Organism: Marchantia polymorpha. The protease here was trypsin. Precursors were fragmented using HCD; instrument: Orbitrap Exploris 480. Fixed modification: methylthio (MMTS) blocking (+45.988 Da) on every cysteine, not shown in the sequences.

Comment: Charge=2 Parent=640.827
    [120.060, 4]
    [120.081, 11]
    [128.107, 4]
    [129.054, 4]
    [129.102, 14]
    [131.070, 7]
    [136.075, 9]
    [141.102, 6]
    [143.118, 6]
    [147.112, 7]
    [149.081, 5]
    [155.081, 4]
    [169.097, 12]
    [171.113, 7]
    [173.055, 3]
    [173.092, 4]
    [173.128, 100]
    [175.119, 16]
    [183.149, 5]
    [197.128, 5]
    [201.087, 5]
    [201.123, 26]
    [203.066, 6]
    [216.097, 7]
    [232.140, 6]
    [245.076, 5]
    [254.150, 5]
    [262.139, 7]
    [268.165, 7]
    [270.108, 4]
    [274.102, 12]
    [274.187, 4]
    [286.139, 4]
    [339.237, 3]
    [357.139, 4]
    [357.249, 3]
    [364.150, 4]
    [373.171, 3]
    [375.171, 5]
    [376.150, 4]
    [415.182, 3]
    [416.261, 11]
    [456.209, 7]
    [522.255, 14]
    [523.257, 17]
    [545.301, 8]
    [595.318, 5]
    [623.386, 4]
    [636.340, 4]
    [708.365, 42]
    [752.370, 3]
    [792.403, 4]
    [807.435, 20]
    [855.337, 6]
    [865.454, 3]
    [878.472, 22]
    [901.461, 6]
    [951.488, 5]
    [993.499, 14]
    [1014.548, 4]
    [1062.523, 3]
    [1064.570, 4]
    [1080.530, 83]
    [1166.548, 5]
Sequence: TVSDAVYEAIGR (confidence 0.99)
Molecular formula: C55H89N15O20
Theoretical neutral mass: 1279.6408 Da
Share of listed intensity explained: 64%
Bonds covered: 9 of 11
Order not fixed by the main ion series: T1-V2, A9-I10
Peak identities: 136.075 [Y immonium], 143.118 [int. AV-CO], 171.113 [int. AV], 173.092 [int. EA-CO], 173.128 [a(2)], 175.119 [y(1)], 201.087 [int. EA], 201.123 [b(2)], 203.066 [int. SD], 232.140 [y(2)], 274.102 [int. SDA], 286.139 [int. DAV], 364.150 [int. YEA], 373.171 [int. VSDA], 416.261 [y(4)], 456.209 [b(5)-H2O], 545.301 [y(5)], 708.365 [y(6)], 807.435 [y(7)], 878.472 [y(8)], 993.499 [y(9)], 1062.523 [y(10)-H2O], 1080.530 [y(10)]